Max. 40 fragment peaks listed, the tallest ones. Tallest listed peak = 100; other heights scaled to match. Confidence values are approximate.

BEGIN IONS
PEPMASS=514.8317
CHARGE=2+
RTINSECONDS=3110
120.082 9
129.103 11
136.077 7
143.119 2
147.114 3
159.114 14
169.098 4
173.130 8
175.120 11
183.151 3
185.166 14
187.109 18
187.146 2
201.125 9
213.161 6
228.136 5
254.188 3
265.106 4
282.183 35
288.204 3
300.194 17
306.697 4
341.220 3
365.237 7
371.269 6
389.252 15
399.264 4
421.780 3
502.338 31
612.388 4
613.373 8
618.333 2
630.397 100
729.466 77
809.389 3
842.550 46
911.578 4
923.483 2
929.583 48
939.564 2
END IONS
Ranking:
- VSLVQLTLR: 99%
Molecular formula: C46H85N13O13
Share of listed intensity explained: 90%
Cleavages seen: 8 of 8
Protein: Proliferating cell nuclear antigen (PCNA, P12004)
Location: 45-53
Precursor neutral mass: 1027.649 Da
Order not fixed by the main ion series: none
Fragment ions: 159.114 a2, 169.098 b2-H2O, 173.130 internal SL-CO, 175.120 y1, 185.166 internal LV-CO, 187.109 b2, 201.125 internal SL, 213.161 internal LV, 228.136 internal VQ, 282.183 b3-H2O, 288.204 y2, 300.194 b3, 306.697 y5-H2O++, 341.220 internal LVQ, 365.237 y6++, 371.269 a4, 389.252 y3, 399.264 b4, 421.780 y7++, 502.338 y4, 612.388 y5-H2O, 613.373 y5-NH3, 630.397 y5, 729.466 y6, 842.550 y7, 911.578 y8-H2O, 929.583 y8

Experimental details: The analysed material came from Homo sapiens. Fragmentation by HCD.